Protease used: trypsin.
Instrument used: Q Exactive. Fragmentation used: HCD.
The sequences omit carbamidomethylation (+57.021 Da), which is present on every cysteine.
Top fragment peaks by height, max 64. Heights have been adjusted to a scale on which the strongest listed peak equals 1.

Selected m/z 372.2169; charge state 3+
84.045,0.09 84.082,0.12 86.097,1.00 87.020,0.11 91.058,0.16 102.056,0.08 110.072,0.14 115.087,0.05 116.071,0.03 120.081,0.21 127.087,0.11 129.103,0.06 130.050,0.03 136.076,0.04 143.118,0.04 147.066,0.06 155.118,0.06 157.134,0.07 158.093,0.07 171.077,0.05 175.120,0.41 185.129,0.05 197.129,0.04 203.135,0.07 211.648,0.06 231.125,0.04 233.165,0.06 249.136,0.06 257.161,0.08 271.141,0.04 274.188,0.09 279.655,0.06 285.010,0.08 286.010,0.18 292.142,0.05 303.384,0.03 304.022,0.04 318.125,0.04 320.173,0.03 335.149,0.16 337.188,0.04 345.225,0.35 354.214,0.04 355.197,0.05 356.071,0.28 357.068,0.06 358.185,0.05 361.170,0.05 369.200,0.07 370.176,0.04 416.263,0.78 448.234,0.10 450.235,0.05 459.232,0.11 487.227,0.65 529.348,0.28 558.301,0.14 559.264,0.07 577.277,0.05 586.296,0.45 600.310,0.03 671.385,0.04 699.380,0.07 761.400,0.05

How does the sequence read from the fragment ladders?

The precursor's neutral mass is 1113.629 Da, given m/z 372.2169 and charge 3+.

From the C-terminus, the y series, with water plus one proton (19.018) as its origin:
y1 175.120: +156.102 = R
y2 274.188: +99.068 = V
y3 345.225: +71.037 = A
y4 416.263: +71.038 = A
y5 529.348: +113.085 = L/I
From the last y ion to the whole peptide (MH+): 585.29 = unidentified residues

b series | from N-terminus | start H+ (1.007):
b ion 358.185: +357.178 = unidentified residues
b ion 487.227: +129.042 = E
b ion 586.296: +99.069 = V
b ion 699.380: +113.084 = L/I

These singly charged ions give only part of the sequence: [gap 357.178]EVLAAVR. Mass does not tell L from I, so L stands for either.

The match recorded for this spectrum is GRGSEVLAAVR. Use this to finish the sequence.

357.178: GRGS, 357.176 by calculation
The whole peptide comes to 1113.625 Da, against 1113.629 measured.

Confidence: firm, 99%
Fragment ions: imm(L/I) 86.097; y4 416.263; b5 487.227; b6 586.296; y1 175.120; y3 345.225; y5 529.348; a6 558.301; a5 459.232; y2 274.188; imm(E-H2O) 84.045; imm(E) 102.056; y2-NH3 257.161; y1-NH3 158.093; internal LA-CO 157.134; b7 699.380; internal LA 185.129; b4 358.185; a7 671.385